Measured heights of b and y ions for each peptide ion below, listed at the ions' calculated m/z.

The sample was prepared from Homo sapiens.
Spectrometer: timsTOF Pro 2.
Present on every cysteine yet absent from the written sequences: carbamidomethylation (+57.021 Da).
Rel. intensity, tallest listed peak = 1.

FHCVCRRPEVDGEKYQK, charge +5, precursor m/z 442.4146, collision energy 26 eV
m/z: 285.1346 | i: 0.64 | id: b2
m/z: 438.2347 | i: 0.91 | id: y3
m/z: 445.1653 | i: 1.00 | id: b3
m/z: 566.3297 | i: 0.56 | id: y4
m/z: 671.3188 | i: 0.71 | id: b10^2
m/z: 728.8323 | i: 0.54 | id: b11^2
m/z: 757.3430 | i: 0.95 | id: b12^2
m/z: 821.8643 | i: 0.80 | id: b13^2
m/z: 885.9117 | i: 0.62 | id: b14^2
m/z: 966.4891 | i: 0.33 | id: y8

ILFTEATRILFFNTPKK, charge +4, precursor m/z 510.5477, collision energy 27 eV
m/z: 367.7134 | i: 0.47 | id: y6^2
m/z: 372.2605 | i: 0.60 | id: y3
m/z: 374.2438 | i: 0.20 | id: b3
m/z: 466.7636 | i: 0.24 | id: b8^2
m/z: 473.3082 | i: 0.43 | id: y4
m/z: 587.3511 | i: 0.31 | id: y5
m/z: 682.9061 | i: 0.51 | id: y11^2
m/z: 718.4246 | i: 0.39 | id: y12^2
m/z: 734.4196 | i: 0.26 | id: y6
m/z: 782.9459 | i: 1.00 | id: y13^2
m/z: 783.9376 | i: 0.38 | id: b13^2
m/z: 833.4698 | i: 0.70 | id: y14^2
m/z: 834.4614 | i: 0.18 | id: b14^2
m/z: 881.4880 | i: 0.05 | id: y7
m/z: 907.0040 | i: 0.44 | id: y15^2
m/z: 932.5200 | i: 0.35 | id: b8

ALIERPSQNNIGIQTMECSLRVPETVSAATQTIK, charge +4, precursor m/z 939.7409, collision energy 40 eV
m/z: 505.2749 | i: 0.69 | id: b9^2
m/z: 562.2964 | i: 1.00 | id: b10^2
m/z: 583.3562 | i: 0.53 | id: b5
m/z: 590.3508 | i: 0.52 | id: y5
m/z: 618.8384 | i: 0.72 | id: b11^2
m/z: 623.3379 | i: 0.88 | id: y12^2
m/z: 647.3491 | i: 0.77 | id: b12^2
m/z: 661.3879 | i: 0.36 | id: y6
m/z: 680.4090 | i: 0.53 | id: b6
m/z: 703.8912 | i: 0.57 | id: b13^2
m/z: 732.4250 | i: 0.20 | id: y7
m/z: 750.9227 | i: 0.82 | id: y14^2
m/z: 767.9205 | i: 0.81 | id: b14^2
m/z: 819.4570 | i: 0.28 | id: y8
m/z: 895.4996 | i: 0.69 | id: b8
m/z: 918.5255 | i: 0.43 | id: y9
m/z: 995.5173 | i: 0.41 | id: y18^2
m/z: 1009.5425 | i: 0.64 | id: b9
m/z: 1061.0376 | i: 0.33 | id: y19^2
m/z: 1111.5614 | i: 0.76 | id: y20^2
m/z: 1123.5854 | i: 0.84 | id: b10
m/z: 1175.5907 | i: 0.53 | id: y21^2
m/z: 1232.1327 | i: 0.08 | id: y22^2
m/z: 1236.6696 | i: 0.46 | id: b11
m/z: 1245.6685 | i: 0.76 | id: y12
m/z: 1256.1439 | i: 0.69 | id: b22^2
m/z: 1260.6434 | i: 0.80 | id: y23^2
m/z: 1293.6909 | i: 0.76 | id: b12
m/z: 1419.7155 | i: 0.50 | id: b25^2
m/z: 1534.8336 | i: 0.32 | id: b14

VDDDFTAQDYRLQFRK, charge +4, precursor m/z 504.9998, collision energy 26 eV
m/z: 445.1565 | i: 0.61 | id: b4
m/z: 450.2823 | i: 0.75 | id: y3
m/z: 563.3118 | i: 0.27 | id: y8^2
m/z: 592.2249 | i: 0.47 | id: b5
m/z: 627.3411 | i: 1.00 | id: y9^2
m/z: 662.8597 | i: 0.94 | id: y10^2
m/z: 663.7835 | i: 0.97 | id: b11^2
m/z: 713.3835 | i: 0.85 | id: y11^2
m/z: 784.3548 | i: 0.42 | id: b13^2
m/z: 844.4312 | i: 0.21 | id: y13^2

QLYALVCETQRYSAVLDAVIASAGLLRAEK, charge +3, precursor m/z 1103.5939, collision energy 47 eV
m/z: 649.8932 | i: 1.00 | id: y13^2
m/z: 729.4617 | i: 0.61 | id: y6
m/z: 763.3770 | i: 0.51 | id: b12^2
m/z: 786.4832 | i: 0.31 | id: y7
m/z: 813.4829 | i: 0.30 | id: y16^2
m/z: 857.5203 | i: 0.65 | id: y8
m/z: 891.9458 | i: 0.75 | id: b15^2
m/z: 944.5524 | i: 0.06 | id: y9
m/z: 1015.5895 | i: 0.47 | id: y10
m/z: 1128.6736 | i: 0.43 | id: y11
m/z: 1227.7419 | i: 0.25 | id: y12
m/z: 1413.8060 | i: 0.33 | id: y14